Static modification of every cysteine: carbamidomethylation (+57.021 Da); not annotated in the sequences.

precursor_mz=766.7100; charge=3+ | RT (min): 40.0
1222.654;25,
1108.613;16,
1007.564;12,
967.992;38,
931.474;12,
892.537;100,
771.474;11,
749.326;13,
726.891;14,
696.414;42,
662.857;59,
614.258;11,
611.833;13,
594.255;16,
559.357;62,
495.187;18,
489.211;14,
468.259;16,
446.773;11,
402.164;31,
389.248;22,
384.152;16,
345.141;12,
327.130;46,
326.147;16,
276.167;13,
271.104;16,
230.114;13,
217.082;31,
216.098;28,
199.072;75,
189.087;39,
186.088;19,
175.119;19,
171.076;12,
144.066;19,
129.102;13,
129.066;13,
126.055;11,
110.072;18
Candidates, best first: {"DTQGQTDVMVNTDPVHGLLTR selected as M+1": 0.90}
Chemical formula: C95H157N29O35S
Calculated mass: 2296.1118 Da
Bond coverage: 13 of 20
From protein: KN motif and ankyrin repeat domain-containing protein 4 (KANK4, Q5T7N3)
Protein positions: 405-425
Protein's organism: Homo sapiens
Order taken from the database: D1-T2, Q5-V8, M9-V10, P14-V15, G17-L18
Fragment matches: 175.119 -> y1+, 276.167 -> y2+, 389.248 -> y3+, 559.357 -> y5+, 696.414 -> y6+, 892.537 -> y8+, 446.773 -> y8++, 1007.564 -> y9+, 1108.613 -> y10+, 1222.654 -> y11+, 611.833 -> y11++, 726.891 -> y13++, 217.082 -> b2+, 345.141 -> b3+, 402.164 -> b4+, 967.992 -> y18-H2O++, 199.072 -> b2-H2O+, 327.130 -> b3-H2O+, 384.152 -> b4-H2O+, 189.087 -> a2+, 186.088 -> int QG, 216.098 -> int NT, 230.114 -> int TQ, 110.072 -> immonium H

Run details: Source species: Homo sapiens. The proteins underwent trypsin digestion. Ions fragmented via HCD.